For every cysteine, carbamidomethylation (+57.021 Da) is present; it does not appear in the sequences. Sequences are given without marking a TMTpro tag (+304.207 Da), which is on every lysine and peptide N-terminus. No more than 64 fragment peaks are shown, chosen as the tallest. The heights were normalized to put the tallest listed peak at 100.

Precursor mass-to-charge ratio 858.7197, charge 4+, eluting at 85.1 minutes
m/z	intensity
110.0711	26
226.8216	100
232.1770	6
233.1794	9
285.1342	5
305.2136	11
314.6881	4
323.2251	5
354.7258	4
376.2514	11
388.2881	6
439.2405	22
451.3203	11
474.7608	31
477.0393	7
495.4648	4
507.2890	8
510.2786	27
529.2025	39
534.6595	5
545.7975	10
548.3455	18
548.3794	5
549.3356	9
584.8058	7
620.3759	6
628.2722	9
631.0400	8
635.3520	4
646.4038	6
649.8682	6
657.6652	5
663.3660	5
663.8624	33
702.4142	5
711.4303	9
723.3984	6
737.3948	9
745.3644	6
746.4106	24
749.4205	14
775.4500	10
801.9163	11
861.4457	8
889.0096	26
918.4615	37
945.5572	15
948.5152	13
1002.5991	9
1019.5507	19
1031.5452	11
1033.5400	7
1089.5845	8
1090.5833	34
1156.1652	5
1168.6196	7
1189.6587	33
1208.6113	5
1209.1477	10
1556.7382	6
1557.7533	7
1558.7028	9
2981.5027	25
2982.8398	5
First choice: MLNKPVEELNIITCHLGN[+0.9840]GGSVSAIR
Match confidence: 90%
Alternative assignments: none close
PTMs: deamidation on N18
Calculated mass: 3430.8562 Da
Precursor mass error: -1.9 ppm
Share of listed intensity explained: 26%
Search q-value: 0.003
Neutral mass: 3430.850 Da
Residues the ladder does not order: M1-L2, N3-K4, P5-V6, L9-N10, I12-C14, G19-R26
What each peak is:
- 918.4615: y_10
- 889.0096: b_10^2+
- 110.0711: imm(H)
- 746.4106: y_8
- 548.3455: b_4^2+
- 945.5572: b_11^2+
- 305.2136: tag ion
- 1031.5452: y_11
- 775.4500: b_8^2+
- 549.3356: b_2
- 861.4457: y_9
- 584.8058: y_12^2+
- 1168.6196: y_12
- 646.4038: b_6^2+
- 702.4142: b_7-NH3^2+

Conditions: Digestion enzyme: trypsin. Instrument for these spectra: Orbitrap Fusion Lumos.